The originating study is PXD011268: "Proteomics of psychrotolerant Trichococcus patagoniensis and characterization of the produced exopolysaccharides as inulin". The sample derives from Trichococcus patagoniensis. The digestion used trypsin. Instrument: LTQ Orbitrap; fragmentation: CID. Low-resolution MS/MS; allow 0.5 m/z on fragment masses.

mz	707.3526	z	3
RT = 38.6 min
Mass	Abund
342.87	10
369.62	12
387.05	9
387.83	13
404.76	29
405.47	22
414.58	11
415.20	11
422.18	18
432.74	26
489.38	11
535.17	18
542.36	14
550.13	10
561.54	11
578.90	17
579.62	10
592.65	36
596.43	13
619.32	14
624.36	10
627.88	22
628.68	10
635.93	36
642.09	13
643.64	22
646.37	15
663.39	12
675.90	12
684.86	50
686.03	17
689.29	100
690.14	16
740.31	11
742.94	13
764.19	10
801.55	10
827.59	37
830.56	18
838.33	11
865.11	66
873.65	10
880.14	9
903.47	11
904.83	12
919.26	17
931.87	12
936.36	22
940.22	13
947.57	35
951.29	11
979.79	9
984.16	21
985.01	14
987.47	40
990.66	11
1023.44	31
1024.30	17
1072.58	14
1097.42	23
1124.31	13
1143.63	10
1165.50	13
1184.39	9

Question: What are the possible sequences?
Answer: ILDNHLDYLSANDFDGGLK (confidence 99%)

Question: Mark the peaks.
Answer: 592.65 b10(2+), 635.93 y6, 684.86 b12(2+), 742.94 b13(2+), 764.19 y14(2+), 865.11 y8, 873.65 b15(2+), 936.36 y9, 947.57 y17(2+), 984.16 b8, 985.01 b8 13C, 987.47 b18(2+), 1023.44 y10, 1024.30 y10 13C, 1097.42 b9, 1184.39 b10

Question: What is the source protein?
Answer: TPM domain-containing protein (C8U37_10938, A0A2T5IKD8), residues 129 to 147.

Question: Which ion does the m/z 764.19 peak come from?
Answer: m/z 764.19, ion y14(2+), the last 14 residues (LDYLSANDFDGGLK), charge 2+.

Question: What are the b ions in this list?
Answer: b8, b9, b10, b12, b13, b15 and b18.